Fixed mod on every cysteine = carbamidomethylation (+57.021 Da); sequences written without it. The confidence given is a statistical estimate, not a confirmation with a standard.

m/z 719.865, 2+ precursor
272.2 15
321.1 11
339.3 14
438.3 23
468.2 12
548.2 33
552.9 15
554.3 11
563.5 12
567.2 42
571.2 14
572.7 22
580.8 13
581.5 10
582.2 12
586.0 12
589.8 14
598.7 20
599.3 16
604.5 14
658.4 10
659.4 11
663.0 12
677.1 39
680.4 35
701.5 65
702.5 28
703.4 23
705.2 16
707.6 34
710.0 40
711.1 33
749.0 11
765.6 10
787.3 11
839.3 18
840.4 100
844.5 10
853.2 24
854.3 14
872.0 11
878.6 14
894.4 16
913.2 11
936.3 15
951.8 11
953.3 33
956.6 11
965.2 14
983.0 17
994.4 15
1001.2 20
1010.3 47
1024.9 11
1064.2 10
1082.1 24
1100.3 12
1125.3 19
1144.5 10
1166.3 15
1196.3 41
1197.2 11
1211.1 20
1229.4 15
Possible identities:
1. EIADGLCLEVEGK(+6)	confident
Modifications: a heavy SILAC label on K13
Molecular formula: C54[13C]6H101N15O23S
Explained intensity: 35%
Bond coverage: 10 of 12
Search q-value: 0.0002
Source protein: Translationally-controlled tumor protein (Tpt1, P63028)
Protein's organism: Mus musculus
Order taken from the database: E1-I2, G12-K13
Marked peaks: 321.1 y3-H2O, 438.3 y4, 567.2 y5, 598.7 y11^2, 680.4 y6, 840.4 y7, 872.0 b8, 936.3 y8-NH3, 953.3 y8, 1001.2 b9, 1010.3 y9, 1100.3 b10, 1125.3 y10, 1196.3 y11, 1197.2 y11 iso1, 1229.4 b11

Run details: Origin (species): Mus musculus. Sample conditions: strain: TtT/GF; material: cultured cells; silac mix: vehicle (light) and SB431542 TGFβ receptor I inhibitor (heavy); fraction: fraction 1. Peptides were generated by digestion with trypsin. The peptides were measured on LTQ Orbitrap. MS2 resolution: low (0.5 m/z tolerance).